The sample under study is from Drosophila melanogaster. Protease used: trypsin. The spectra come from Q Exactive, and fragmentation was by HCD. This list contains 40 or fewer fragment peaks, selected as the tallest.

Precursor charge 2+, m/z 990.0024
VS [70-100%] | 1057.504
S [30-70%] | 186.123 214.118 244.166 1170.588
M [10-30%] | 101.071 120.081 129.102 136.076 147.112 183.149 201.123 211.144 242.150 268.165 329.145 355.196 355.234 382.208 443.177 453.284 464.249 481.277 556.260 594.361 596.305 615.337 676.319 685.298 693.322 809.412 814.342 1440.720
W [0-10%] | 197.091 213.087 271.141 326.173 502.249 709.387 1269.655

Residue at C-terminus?
The residue is lysine (K).

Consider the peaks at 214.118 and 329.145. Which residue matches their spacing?
The spacing comes out at 115.027. That corresponds to aspartate (D), residue mass 115.027.

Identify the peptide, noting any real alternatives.
NVDPLGNVIPTEDIEEPK - 0.99

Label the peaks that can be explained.
| m/z | ion |
|---|---|
| 1057.504 | y9 |
| 1170.588 | y10 |
| 244.166 | y2 |
| 186.123 | a2 |
| 214.118 | b2 |
| 183.149 | internal-PL-CO |
| 481.277 | internal-PLGNV |
| 443.177 | internal-PTED |
| 382.208 | internal-PLGN |
| 596.305 | b6 |
| 329.145 | b3 |
| 129.102 | y1-H2O |
| 211.144 | internal-PL |
| 1440.720 | y13 |
| 594.361 | internal-PLGNVI |
| 355.196 | y3-H2O |
| 615.337 | y5 |
| 693.322 | b7-NH3 |
| 556.260 | internal-PTEDI |
| 809.412 | b8 |
| 685.298 | internal-PTEDIE |
| 268.165 | internal-PLG |
| 147.112 | y1 |
| 1269.655 | y11 |
| 271.141 | internal-GNV |
| 502.249 | y4 |
| 213.087 | internal-DP |
| 326.173 | internal-DPL |
| 197.091 | b2-NH3 |

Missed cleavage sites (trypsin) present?
None present.

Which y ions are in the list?
y1, y2, y4, y5, y9, y10, y11 and y13.